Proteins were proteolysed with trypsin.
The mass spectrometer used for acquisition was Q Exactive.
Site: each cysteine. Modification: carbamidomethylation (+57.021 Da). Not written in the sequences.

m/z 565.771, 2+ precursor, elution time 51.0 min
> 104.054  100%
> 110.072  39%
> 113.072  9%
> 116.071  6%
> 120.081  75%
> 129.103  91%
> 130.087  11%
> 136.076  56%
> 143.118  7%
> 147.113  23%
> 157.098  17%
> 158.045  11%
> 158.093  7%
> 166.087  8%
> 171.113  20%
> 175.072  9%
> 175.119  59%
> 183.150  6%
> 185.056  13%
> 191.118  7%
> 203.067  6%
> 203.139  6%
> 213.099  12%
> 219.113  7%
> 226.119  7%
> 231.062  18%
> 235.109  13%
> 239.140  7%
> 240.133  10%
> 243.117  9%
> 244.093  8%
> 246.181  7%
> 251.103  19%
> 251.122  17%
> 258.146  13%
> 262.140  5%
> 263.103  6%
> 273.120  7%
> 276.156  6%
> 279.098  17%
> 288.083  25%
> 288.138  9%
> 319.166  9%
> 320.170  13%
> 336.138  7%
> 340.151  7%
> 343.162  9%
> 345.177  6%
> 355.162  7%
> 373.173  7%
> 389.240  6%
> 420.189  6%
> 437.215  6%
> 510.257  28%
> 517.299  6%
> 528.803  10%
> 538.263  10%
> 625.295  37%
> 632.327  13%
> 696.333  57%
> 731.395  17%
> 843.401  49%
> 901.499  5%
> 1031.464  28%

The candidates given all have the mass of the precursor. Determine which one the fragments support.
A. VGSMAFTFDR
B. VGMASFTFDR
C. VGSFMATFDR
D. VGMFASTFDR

Best fit: D

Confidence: 99%
Ion assignments: 175.119 -> y1; 437.215 -> y3; 538.263 -> y4; 625.295 -> y5; 696.333 -> y6; 843.401 -> y7; 1031.464 -> y9; 157.098 -> b2; 288.138 -> b3; 158.093 -> y1-17; 273.120 -> y2-17; 420.189 -> y3-17; 129.103 -> a2; 191.118 -> int(FA-28); 219.113 -> int(FA); 235.109 -> int(FD-28); 263.103 -> int(FD); 336.138 -> int(GMF); 104.054 -> imm(M); 120.081 -> imm(F)